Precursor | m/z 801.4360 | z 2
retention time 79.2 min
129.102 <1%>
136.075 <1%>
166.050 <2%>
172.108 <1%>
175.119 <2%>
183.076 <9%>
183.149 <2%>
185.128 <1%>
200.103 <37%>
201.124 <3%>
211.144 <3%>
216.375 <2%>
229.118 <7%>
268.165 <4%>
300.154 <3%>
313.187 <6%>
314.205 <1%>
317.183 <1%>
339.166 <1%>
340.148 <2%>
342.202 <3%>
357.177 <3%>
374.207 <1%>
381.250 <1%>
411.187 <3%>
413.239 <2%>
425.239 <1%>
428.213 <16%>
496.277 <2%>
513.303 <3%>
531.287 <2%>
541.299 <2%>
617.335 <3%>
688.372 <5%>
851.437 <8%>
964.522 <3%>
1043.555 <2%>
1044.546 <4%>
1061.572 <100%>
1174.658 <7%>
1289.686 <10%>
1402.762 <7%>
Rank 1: AQIDIPIYANTNLR
ID confidence: almost certain
Calculated monoisotopic mass: 1600.8573 Da; Error: +0.1 ppm; Share of listed intensity explained: 91%; Bonds covered: 9 of 13; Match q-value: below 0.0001; From protein: Mechanosensitive ion channel family protein (IGS65_008080, A0AAX1K2B6); Taxon: Streptococcus mutans; Precursor neutral mass: 1600.857 Da; Residues the ladder does not order: A1-Q2, N10-L13
Explained peaks: 175.119 y(1)+; 617.335 y(5)+; 688.372 y(6)+; 851.437 y(7)+; 964.522 y(8)+; 1061.572 y(9)+; 531.287 y(9)++; 1174.658 y(10)+; 1289.686 y(11)+; 1402.762 y(12)+; 200.103 b(2)+; 313.187 b(3)+; 428.213 b(4)+; 541.299 b(5)+; 1043.555 y(9)-H2O+; 1044.546 y(9)-NH3+; 183.076 b(2)-NH3+; 411.187 b(4)-NH3+; 172.108 a(2)+; 513.303 a(5)+; 183.149 IP-CO internal; 201.124 ID-CO internal; 211.144 IP internal; 229.118 ID internal; 342.202 IDI internal; 357.177 QID internal; 374.207 PIY internal; 136.075 imm(Y)

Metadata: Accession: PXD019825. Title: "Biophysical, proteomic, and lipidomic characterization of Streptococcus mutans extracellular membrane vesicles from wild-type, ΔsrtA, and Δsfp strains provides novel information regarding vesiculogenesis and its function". Species sampled: Streptococcus mutans serotype C. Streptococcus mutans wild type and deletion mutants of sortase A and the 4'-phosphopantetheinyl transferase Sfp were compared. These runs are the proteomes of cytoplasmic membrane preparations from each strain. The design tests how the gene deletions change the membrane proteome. Sample details: material: cytoplasmic membrane; medium: Terleckyj defined medium; genotype: wild type. Enzyme used for proteolysis: trypsin. Note that the instrument was Q Exactive HF.